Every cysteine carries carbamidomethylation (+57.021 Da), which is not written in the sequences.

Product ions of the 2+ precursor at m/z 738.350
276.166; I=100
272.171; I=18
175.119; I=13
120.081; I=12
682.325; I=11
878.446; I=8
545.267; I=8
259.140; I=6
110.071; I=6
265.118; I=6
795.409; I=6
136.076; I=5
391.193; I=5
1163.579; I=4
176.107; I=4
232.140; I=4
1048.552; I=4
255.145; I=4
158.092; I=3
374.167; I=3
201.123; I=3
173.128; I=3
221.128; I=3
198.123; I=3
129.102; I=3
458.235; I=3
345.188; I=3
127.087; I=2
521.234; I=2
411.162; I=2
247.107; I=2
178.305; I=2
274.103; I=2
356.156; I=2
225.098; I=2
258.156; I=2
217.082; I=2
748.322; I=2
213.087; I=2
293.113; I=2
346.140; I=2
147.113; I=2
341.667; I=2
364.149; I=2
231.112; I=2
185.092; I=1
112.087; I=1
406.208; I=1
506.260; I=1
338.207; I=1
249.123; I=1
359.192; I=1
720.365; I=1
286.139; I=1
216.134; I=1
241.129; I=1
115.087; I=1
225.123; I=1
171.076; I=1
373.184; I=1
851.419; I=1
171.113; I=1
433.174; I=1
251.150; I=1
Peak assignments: 175.119 y1, 272.171 y2, 458.235 y4, 545.267 y5, 682.325 y6, 341.667 y6^2, 795.409 y7, 249.123 b2, 364.149 b3, 158.092 y1-17, 255.145 y2-17, 878.446 y8-64, 1048.552 y10-64, 1163.579 y11-64, 231.112 b2-18, 346.140 b3-18, 221.128 a2, 274.103 internal TDG, 286.139 internal DGL, 411.162 internal HSGE, 433.174 internal DGLM[Oxidation], 110.071 imm H, 112.087 imm R-17, 120.081 imm F
Top hit: FTDGLM[Oxidation]IHSGEPR - 99%
Formula: C63H98N18O21S
Calculated monoisotopic mass: 1474.6875 Da
Share of listed intensity explained: 38%
Observed mass: 1474.685 Da
Residues the ladder does not order: F1-T2, G4-M6, G10-E11

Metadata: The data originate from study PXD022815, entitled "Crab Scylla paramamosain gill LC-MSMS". Material from Scylla paramamosain was analysed. Proteins were subjected to digestion with trypsin. How were the spectra acquired? On Orbitrap Fusion Lumos, using HCD.